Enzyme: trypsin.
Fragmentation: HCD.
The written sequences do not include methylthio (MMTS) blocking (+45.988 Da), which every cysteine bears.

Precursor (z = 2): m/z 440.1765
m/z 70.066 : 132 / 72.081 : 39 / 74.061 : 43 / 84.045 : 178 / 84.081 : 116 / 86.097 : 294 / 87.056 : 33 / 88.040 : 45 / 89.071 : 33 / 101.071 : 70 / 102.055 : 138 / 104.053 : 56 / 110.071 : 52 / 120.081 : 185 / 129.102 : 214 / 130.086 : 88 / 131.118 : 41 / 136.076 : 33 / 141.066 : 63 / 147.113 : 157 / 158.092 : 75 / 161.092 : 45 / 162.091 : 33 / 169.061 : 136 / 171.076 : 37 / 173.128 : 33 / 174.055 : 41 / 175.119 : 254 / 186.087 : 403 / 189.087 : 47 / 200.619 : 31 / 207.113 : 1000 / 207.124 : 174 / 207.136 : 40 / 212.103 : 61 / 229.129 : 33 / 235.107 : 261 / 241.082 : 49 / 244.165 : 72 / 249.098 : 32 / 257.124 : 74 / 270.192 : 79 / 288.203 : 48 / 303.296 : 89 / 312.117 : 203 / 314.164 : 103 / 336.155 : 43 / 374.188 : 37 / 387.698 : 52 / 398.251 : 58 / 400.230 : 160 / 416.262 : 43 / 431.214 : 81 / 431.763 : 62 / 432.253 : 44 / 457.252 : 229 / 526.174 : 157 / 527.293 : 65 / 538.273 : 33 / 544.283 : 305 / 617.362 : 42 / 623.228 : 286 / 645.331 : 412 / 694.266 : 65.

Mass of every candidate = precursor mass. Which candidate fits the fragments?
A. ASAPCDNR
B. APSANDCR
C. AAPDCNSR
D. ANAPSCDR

Answer: D (ANAPSCDR).

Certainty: 0.95
Peak identities: 186.087: b2, 623.228: y5, 175.119: y1, 312.117: y5++, 526.174: y4, 169.061: b2-NH3, 70.066: imm P, 158.092: a2, 257.124: b3, 694.266: y6, 88.040: imm D, 229.129: a3, 87.056: imm N